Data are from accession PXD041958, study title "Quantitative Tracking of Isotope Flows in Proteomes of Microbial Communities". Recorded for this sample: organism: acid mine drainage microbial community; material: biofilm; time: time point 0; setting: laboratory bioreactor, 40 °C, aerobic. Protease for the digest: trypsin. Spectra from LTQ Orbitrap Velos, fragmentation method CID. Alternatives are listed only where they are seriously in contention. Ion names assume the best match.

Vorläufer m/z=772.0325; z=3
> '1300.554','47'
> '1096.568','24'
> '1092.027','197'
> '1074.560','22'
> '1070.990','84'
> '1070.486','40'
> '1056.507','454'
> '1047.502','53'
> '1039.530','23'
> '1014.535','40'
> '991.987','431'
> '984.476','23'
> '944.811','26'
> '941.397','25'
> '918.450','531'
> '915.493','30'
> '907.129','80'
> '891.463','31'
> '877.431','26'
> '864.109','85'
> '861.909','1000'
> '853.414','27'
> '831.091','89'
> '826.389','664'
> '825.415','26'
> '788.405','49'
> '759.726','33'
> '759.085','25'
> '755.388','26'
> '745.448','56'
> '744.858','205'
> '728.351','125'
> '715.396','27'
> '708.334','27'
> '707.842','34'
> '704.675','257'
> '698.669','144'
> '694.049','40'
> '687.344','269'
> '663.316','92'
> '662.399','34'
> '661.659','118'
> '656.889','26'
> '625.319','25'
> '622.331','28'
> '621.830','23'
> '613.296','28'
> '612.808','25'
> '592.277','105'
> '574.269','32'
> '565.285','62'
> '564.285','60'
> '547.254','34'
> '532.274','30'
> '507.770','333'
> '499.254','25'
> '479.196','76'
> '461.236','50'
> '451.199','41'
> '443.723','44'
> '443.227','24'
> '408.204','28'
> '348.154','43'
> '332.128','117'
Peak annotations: 408.20 [y(6)^2], 443.72 [y(7)^2 +A], 1014.54 [y(8) +K], 507.77 [y(8)^2], 565.29 [y(9)^2 +D], 621.83 [y(10)^2 +I], 687.34 [y(11)^2 +M], 744.86 [y(12)^2 +D], 861.91 [y(14)^2 +AY], 918.45 [y(15)^2 +L], 991.99 [y(16)^2 +F], 661.66 [y(16)^3], 1056.51 [y(17)^2 +E], 704.68 [y(17)^3], 1092.03 [y(18)^2 +A], 728.35 [y(18)^3], 332.13 [b(3) +MAE], 479.20 [b(4) +F], 592.28 [b(5) +L], 663.32 [b(6) +A], 826.39 [b(7) +Y], 941.40 [b(8) +D], 1300.55 [b(11) +MID], 1070.49 [b(18)^2], 499.25 [y(8)-NH3^2], 1047.50 [y(17)-H2O^2], 574.27 [b(5)-H2O], 451.20 [a(4)], 564.29 [a(5)], 348.15 [internal AEF], 461.24 [internal AEFL], 622.33 [y(10)^2 M+1], 1070.99 [b(18)^2 M+1]
Peptide candidates:
1) MAEFLAYDMIDKAPEERER	confident
Modifications: none | Formula: C100H156N26O33S2 | Calculated monoisotopic mass: 2313.0770 Da | Precursor mass error: -0.6 ppm | Matched intensity: 83% | Cleavages seen: 14 of 18 | Neutral mass: 2313.076 Da | Order not shown by the fragments: P14-E18